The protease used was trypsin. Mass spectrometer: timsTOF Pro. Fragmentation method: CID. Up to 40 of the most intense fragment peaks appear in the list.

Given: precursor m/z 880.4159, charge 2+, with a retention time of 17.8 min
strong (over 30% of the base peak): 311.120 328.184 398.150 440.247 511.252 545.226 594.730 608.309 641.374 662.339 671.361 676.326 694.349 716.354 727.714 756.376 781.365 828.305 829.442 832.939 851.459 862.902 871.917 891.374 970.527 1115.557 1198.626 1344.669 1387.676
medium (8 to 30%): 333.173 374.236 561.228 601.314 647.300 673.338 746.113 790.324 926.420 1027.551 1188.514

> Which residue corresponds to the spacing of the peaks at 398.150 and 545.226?
The two peaks differ by 147.076; this matches phenylalanine (F), residue mass 147.068.

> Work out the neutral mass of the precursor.
1758.817 Da [(m/z − 1.00728) × 2].

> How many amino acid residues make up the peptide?
Residue count: 16.

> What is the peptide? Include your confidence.
IDVLNNSLTGSTFSYE
Confidence: 99%

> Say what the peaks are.
y2 (311.120), b3 (328.184), y3 (398.150), y4 (545.226), b7 (756.376), y7 (790.324), b8-H2O (851.459), precursor-NH3 2+ (871.917), y8 (891.374), b9 (970.527), b10 (1027.551), y11-NH3 (1188.514), b13-H2O (1344.669)

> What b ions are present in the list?
b3, b7, b9 and b10.

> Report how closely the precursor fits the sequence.
Theoretical m/z = 880.4229, thus error = -7.9 ppm.

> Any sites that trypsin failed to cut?
No missed cleavages.